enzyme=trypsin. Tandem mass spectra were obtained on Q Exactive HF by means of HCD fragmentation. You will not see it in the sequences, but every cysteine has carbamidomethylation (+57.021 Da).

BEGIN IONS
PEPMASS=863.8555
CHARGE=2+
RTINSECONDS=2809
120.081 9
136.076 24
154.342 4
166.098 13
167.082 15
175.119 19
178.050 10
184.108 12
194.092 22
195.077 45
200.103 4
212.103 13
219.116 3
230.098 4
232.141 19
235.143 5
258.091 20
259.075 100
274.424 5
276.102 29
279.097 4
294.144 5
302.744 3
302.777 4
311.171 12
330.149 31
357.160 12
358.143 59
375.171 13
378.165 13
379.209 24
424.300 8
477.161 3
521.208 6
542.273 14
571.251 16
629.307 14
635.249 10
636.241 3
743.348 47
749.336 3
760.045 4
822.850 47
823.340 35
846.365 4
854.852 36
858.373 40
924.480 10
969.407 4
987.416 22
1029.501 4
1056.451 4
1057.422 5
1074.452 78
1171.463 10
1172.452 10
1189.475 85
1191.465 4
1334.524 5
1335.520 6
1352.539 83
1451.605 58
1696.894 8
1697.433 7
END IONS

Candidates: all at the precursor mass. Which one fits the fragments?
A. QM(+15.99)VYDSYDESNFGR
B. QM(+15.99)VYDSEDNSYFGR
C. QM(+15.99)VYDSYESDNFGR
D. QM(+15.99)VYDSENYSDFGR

The peptide is QM(+15.99)VYDSEDNSYFGR (B).

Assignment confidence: 99%
Annotation: 175.119 -> y(1) | 232.141 -> y(2) | 379.209 -> y(3) | 542.273 -> y(4) | 629.307 -> y(5) | 743.348 -> y(6) | 858.373 -> y(7) | 987.416 -> y(8) | 1074.452 -> y(9) | 1189.475 -> y(10) | 1352.539 -> y(11) | 1451.605 -> y(12) | 276.102 -> b(2) | 375.171 -> b(3) | 969.407 -> y(8)-H2O | 1057.422 -> y(9)-NH3 | 1171.463 -> y(10)-H2O | 1172.452 -> y(10)-NH3 | 1334.524 -> y(11)-H2O | 1335.520 -> y(11)-NH3 | 212.103 -> b(2)-CH4SO | 258.091 -> b(2)-H2O | 259.075 -> b(2)-NH3 | 311.171 -> b(3)-CH4SO | 357.160 -> b(3)-H2O | 358.143 -> b(3)-NH3 | 521.208 -> b(4)-NH3 | 635.249 -> b(5)-H2O | 636.241 -> b(5)-NH3 | 854.852 -> precursor-H2O^2 | 279.097 -> internal YD | 378.165 -> internal VYD | 120.081 -> imm(F) | 136.076 -> imm(Y)